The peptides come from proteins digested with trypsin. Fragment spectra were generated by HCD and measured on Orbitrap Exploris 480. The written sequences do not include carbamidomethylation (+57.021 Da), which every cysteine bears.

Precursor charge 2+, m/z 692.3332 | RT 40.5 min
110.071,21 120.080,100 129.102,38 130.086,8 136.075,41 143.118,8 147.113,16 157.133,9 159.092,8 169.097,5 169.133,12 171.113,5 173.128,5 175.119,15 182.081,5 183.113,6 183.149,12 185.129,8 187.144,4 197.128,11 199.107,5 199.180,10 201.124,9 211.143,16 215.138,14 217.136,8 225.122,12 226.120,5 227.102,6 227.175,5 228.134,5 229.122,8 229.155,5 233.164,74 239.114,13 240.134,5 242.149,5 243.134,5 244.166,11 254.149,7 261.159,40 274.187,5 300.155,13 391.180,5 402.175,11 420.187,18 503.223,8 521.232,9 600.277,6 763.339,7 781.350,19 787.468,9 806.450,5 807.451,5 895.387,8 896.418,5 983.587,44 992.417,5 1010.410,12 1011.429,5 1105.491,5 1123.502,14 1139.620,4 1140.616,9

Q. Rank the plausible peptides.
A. FLLDNPYTHTY
Assignment confidence: near certain

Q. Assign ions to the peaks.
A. immonium F at 120.08 | a2 at 233.16 | immonium Y at 136.08 | b2 at 261.16 | immonium H at 110.07 | y6 at 781.35 | y3 at 420.19 | y9 at 1123.50 | internal-TH at 239.11 | y8 at 1010.41 | y3-H2O at 402.18 | internal-LL-CO at 199.18 | y4 at 521.23 | y7 at 895.39 | y4-H2O at 503.22 | y6-H2O at 763.34 | internal-PYTHT at 600.28 | y1 at 182.08 | internal-LL at 227.18 | y6++ at 391.18 | y8-H2O at 992.42 | y9-H2O at 1105.49

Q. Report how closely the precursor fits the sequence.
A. Theory gives m/z 692.3326; the error is then +0.9 ppm.

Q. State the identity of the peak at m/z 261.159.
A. At m/z 261.159 the ion is b2, which denotes the first 2 residues (FL), charge 1+.

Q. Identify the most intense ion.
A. The ion immonium F gives the peak at m/z 120.080; it corresponds to the immonium ion of phenylalanine.